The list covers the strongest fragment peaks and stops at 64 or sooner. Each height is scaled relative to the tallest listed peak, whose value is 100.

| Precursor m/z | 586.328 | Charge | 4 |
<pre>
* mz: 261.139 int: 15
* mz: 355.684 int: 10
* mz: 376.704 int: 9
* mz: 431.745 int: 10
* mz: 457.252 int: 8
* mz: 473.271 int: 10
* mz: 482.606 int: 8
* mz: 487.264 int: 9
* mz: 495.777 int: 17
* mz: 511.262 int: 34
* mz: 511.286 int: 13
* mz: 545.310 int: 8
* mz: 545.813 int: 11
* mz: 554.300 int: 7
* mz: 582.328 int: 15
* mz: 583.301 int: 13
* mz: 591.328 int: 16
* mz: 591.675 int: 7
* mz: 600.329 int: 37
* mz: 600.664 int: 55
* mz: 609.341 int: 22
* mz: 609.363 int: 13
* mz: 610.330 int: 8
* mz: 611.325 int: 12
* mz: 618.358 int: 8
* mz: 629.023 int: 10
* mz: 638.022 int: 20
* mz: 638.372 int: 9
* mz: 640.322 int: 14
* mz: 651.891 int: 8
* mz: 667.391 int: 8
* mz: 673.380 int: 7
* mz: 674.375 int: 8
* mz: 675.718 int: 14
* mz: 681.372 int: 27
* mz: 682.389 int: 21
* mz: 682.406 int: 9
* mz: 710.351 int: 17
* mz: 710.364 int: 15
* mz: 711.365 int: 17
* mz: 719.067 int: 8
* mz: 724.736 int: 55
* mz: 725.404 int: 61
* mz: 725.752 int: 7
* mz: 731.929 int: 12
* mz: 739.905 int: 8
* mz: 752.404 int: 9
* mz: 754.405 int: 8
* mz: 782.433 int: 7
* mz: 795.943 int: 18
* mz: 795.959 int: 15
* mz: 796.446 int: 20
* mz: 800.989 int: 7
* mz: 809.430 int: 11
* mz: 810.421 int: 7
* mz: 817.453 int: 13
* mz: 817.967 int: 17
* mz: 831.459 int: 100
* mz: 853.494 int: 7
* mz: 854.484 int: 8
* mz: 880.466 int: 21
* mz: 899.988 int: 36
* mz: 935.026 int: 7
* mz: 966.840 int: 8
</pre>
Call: AVPRGEAAGAVQELARALAHLLE
Confidence: 90%
Also possible: none in contention
Theoretical neutral mass: 2341.2866 Da
Explained intensity: 37%
Species: Mus musculus
Ion assignments:
831.46 → y16^2
724.74 → y21^3
511.26 → internal PRGEA
681.37 → b7
880.47 → b10
682.39 → y12^2
582.33 → y5
795.96 → y15^2
511.29 → y4
609.36 → y11-H2O^2
731.93 → y13^2
809.43 → b9
376.70 → b8^2
752.40 → b8
618.36 → y11^2
610.33 → b6
554.30 → b12^2
673.38 → y12-H2O^2

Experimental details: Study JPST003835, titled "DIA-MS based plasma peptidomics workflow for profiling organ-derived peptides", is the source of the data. Sample origin: Mus musculus. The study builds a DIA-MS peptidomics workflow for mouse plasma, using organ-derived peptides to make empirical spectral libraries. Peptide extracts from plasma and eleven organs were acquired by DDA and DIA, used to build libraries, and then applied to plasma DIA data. No protease was used to prepare these peptides. What were the spectra measured on? timsTOF HT.